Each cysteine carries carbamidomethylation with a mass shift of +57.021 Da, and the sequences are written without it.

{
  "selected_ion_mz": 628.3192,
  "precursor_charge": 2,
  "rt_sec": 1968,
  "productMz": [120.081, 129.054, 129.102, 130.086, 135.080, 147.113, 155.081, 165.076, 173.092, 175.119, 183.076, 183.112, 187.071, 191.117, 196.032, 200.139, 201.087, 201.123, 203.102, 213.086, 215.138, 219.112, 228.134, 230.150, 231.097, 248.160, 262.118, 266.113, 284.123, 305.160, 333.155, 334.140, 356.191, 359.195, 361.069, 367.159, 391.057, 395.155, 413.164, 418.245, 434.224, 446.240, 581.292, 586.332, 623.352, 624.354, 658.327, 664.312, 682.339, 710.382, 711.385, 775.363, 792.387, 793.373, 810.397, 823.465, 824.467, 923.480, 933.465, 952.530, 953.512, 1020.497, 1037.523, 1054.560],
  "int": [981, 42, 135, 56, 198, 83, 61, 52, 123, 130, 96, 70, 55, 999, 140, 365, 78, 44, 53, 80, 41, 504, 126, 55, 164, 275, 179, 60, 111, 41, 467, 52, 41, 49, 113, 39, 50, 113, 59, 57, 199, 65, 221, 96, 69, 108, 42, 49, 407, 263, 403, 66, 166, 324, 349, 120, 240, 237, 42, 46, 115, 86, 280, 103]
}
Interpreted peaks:
147.113,y1 +K
248.160,y2 +T
434.224,y4 +GE
581.292,y5 +F
682.339,y6 +T
810.397,y7 +Q
923.480,y8 +I
1037.523,y9 +N
219.112,b2 +AF
333.155,b3 +N
446.240,b4 +I
129.102,y1-H2O
130.086,y1-NH3
230.150,y2-H2O
359.195,y3-H2O
792.387,y7-H2O
793.373,y7-NH3
1020.497,y9-NH3
191.117,a2
305.160,a3
418.245,a4
187.071,int GE
200.139,int NI-CO
203.102,int ET-CO
213.086,int ET-H2O
228.134,int NI
231.097,int ET
262.118,int FN
334.140,int FGE
356.191,int NIQ
120.081,immonium F
Likeliest peptide: AFNIQTFGETK 99%
Mods: none
Chemical formula: C57H86N14O18
Protein match: Deoxyribonuclease-1 (DNASE1, P24855)
Taxon: Homo sapiens
Observed mass: 1254.624 Da

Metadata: The sample was taken from Homo sapiens. The method of fragmentation was HCD.